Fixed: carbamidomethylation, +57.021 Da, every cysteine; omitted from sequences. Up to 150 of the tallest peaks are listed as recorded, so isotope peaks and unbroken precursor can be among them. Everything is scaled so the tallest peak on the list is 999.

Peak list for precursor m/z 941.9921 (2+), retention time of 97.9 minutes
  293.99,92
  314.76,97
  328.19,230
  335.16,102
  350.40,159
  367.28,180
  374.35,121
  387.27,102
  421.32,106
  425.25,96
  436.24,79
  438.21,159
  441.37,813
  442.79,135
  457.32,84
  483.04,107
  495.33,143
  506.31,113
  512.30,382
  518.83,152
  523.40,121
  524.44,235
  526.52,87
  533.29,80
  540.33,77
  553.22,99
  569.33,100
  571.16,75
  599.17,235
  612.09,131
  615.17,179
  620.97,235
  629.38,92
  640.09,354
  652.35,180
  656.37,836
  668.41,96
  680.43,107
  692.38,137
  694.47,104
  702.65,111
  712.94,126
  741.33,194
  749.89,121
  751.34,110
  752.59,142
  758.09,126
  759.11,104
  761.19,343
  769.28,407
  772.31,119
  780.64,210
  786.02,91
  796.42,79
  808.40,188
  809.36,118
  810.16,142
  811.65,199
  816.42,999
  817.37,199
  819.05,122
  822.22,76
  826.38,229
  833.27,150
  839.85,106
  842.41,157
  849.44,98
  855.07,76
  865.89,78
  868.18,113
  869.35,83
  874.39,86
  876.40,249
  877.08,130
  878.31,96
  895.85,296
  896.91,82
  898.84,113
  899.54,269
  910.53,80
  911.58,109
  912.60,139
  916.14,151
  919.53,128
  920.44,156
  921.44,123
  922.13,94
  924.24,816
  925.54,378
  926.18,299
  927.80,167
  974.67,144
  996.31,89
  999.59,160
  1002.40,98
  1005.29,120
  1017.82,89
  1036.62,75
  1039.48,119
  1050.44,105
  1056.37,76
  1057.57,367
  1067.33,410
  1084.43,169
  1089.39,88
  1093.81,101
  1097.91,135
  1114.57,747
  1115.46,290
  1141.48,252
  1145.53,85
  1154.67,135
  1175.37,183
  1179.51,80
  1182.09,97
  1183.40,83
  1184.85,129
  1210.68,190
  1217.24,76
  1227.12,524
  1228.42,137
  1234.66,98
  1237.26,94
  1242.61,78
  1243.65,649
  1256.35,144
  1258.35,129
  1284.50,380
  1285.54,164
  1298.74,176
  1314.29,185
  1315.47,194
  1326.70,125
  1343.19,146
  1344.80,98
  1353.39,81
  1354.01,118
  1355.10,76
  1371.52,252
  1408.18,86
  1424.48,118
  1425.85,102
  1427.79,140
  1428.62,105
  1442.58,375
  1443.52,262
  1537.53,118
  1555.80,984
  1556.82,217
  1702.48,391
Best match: EAALALAEGLQCGSALFR[+6.0201] 0.99
Modifications: a heavy SILAC label on R18
Formula: C75[13C]6H133N23O26S
Calculated monoisotopic mass: 1881.9714 Da
Mass error: -0.9 ppm
Bonds covered: 11 of 17
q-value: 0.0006
Labelled peaks: 328.19 y2; 441.37 y3; 512.30 y4; 599.17 y5; 656.37 y6; 816.42 y7; 1057.57 y9; 1114.57 y10; 1243.65 y11; 1427.79 y13; 569.33 b6; 640.09 b7; 769.28 b8; 826.38 b9; 1067.33 b11; 1284.50 b13; 1371.52 b14; 1442.58 b15; 1555.80 b16; 367.28 b4-H2O; 438.21 b5-H2O; 751.34 b8-H2O; 808.40 b9-H2O; 1050.44 b11-NH3; 741.33 a8; 809.36 b9-H2O iso1; 817.37 y7 iso1; 1115.46 y10 iso1; 1285.54 b13 iso1; 1428.62 y13 iso1; 1443.52 b15 iso1; 1556.82 b16 iso1

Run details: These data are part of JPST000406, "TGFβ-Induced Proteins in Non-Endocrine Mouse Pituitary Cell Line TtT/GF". Sample organism: Mus musculus. Recorded for this sample: strain: TtT/GF; material: cultured cells; silac mix: vehicle (light) and TGFβ (heavy); fraction: fraction 3. Digestion protease: trypsin. The spectra were recorded on LTQ Orbitrap. The fragment scans are low resolution (about ±0.5 m/z).